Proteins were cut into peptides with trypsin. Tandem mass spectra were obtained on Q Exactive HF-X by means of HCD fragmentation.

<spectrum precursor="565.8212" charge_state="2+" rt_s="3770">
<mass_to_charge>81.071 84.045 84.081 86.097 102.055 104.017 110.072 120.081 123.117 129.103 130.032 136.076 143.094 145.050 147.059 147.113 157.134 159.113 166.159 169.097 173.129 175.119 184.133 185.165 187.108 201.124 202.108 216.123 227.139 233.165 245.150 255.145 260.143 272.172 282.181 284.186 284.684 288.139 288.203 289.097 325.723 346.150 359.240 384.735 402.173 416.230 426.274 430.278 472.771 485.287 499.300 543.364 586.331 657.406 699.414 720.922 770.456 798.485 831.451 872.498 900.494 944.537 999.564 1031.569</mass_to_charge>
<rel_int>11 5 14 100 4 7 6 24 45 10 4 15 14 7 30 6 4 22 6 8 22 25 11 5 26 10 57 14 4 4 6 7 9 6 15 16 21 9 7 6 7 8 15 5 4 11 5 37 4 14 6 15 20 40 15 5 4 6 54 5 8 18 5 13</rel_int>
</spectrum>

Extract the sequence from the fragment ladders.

The precursor at m/z 565.8212 with charge 2+ has a neutral mass of 1129.628 Da.

y ladder from the C-terminus, baseline water + proton = 19.018:
y1 175.119: +156.101 = R
y2 288.203: +113.084 = L/I
y3 359.240: +71.037 = A
y4 430.278: +71.038 = A
y5 543.364: +113.086 = L/I
y6 657.406: +114.042 = N
y ion 831.451: +174.045 = possibly S + S
y ion 944.537: +113.086 = L/I
y ion 1031.569: +87.032 = S
Step from the final y ion to the whole peptide (MH+): 99.07 = V

Reading, N- to C-terminus: VSL(174.045 Da)NLAALR (unresolved stretches are given as masses). Leu and Ile weigh the same, so both are written L.

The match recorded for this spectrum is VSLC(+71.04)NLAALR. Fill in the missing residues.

The gap of 174.045 is C(+71.04), calculated 174.046.
Peptide mass: 1129.628 Da (calculated).

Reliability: highly likely
Interpreted peaks: {"Imm-L/I": 86.10, "a2": 159.11, "b2-H2O": 169.10, "int. SL-CO": 173.13, "y1": 175.12, "b2": 187.11, "int. SL": 201.12, "int. LC(+71.04)-CO": 260.14, "b3-H2O": 282.18, "int. LC(+71.04)": 288.14, "y2": 288.20, "int. C(+71.04)N": 289.10, "y3": 359.24, "y7²⁺": 416.23, "y4": 430.28, "y8²⁺": 472.77, "y5": 543.36, "y6": 657.41, "y7": 831.45, "y8": 944.54, "y9": 1031.57}